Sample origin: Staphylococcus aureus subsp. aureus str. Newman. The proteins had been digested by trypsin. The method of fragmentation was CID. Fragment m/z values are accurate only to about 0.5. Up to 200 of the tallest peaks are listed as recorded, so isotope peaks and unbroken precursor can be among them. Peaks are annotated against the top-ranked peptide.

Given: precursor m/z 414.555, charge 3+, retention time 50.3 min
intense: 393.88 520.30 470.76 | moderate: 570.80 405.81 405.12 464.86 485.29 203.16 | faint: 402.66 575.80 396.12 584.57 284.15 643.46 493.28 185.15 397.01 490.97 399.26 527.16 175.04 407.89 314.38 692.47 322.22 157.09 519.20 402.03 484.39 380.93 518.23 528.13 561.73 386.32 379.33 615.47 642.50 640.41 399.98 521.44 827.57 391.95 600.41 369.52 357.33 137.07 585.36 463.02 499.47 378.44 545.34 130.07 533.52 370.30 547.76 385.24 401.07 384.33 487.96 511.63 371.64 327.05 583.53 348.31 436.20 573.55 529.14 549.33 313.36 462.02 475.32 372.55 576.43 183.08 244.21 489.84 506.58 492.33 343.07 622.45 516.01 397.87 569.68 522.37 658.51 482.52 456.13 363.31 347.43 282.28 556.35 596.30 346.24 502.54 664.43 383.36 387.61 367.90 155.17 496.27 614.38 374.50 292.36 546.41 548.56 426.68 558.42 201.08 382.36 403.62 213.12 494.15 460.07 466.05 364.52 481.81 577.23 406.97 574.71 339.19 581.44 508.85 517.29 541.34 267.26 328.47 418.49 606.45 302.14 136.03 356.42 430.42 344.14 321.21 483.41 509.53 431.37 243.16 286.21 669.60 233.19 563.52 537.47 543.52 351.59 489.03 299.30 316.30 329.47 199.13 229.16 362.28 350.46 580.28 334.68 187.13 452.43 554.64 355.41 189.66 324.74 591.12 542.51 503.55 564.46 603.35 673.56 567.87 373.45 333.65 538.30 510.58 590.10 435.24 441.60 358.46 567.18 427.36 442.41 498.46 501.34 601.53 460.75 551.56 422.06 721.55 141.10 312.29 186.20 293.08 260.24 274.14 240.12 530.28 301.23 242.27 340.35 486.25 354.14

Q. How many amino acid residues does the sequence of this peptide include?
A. 10 residues.

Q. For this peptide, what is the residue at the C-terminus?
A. R, arginine.

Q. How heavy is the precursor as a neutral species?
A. 1240.643 Da, calculated as (m/z − 1.00728) × 3.

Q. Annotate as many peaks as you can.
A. 520.30 y8^2 | 470.76 y7^2 | 570.80 y9^2 | 485.29 y3 | 203.16 b2 | 284.15 b3-H2O | 175.04 a2 | 314.38 y7^3 | 486.25 y3 isotope

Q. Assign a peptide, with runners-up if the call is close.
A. {"TTVINEVYHR[+10.0083]": 0.99}

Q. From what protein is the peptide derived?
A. Thymidylate kinase (tmk, P65248), residues 16 to 25.

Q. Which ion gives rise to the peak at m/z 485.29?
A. It is y3 at m/z 485.29: the last 3 residues (YHR), charge 1+.

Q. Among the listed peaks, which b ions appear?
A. b2.